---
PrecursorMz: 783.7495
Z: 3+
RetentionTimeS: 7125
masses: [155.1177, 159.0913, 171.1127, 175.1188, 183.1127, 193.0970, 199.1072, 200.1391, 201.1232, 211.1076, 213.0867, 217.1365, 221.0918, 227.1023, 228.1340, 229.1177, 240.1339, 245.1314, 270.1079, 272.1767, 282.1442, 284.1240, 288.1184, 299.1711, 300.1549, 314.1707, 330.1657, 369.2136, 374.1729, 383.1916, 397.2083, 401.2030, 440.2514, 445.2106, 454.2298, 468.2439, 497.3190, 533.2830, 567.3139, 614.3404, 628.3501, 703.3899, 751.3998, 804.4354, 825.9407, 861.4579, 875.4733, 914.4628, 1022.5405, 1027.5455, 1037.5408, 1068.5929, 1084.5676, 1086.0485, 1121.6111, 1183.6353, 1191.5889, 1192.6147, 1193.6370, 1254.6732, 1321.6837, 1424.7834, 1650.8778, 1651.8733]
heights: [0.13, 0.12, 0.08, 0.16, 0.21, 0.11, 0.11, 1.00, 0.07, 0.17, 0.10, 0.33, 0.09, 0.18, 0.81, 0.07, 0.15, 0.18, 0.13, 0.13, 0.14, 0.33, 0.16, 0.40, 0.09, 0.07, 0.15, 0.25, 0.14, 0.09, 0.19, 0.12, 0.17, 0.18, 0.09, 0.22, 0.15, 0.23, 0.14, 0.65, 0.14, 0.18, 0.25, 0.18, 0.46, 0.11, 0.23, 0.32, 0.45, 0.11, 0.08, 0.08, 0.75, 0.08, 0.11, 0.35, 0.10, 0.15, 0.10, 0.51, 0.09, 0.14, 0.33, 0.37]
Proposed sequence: NLATDLAPEGIAVGIYHPGWVR
Confidence: 99%
Next best: -
Modified residues: none | Elemental formula: C108H165N29O30 | Precursor error: -0.4 ppm | Matched intensity: 67% | Bond coverage: 13 of 21 | Neutral mass: 2348.227 Da | Residues whose order the peaks leave open: N1-L2, T4-L6, P8-E9, G10-I11, P18-V21
Marked peaks:
159.09	immonium W
171.11	internal GI
175.12	y1
199.11	internal PE-CO
200.14	a2
201.12	internal DL-CO
211.11	b2-NH3
227.10	internal PE
228.13	b2
229.12	internal DL
270.11	internal ATD-H2O
282.14	b3-NH3
284.12	internal PEG
288.12	internal ATD
299.17	b3
300.15	internal DLA
330.17	internal TDL
383.19	b4-NH3
397.21	internal DLAP
401.20	internal LATD
468.24	internal PEGIA
567.31	internal PEGIAV
614.34	y5
751.40	y6
825.94	y15 2+
861.46	y16 2+
914.46	y7
1027.55	y8
1084.57	y9
1183.64	y10
1254.67	y11
1424.78	y13
1650.88	y15
1651.87	y15 13C

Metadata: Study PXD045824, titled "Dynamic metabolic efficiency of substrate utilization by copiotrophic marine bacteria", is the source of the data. Organisms in this study: Alteromonas macleodii and Ruegeria pomeroyi DSS-3. Experimental condition: strain: DSS-3; material: cells; medium: glucose + acetate. Proteolysis was carried out with trypsin. Tandem mass spectra were obtained on Orbitrap Fusion.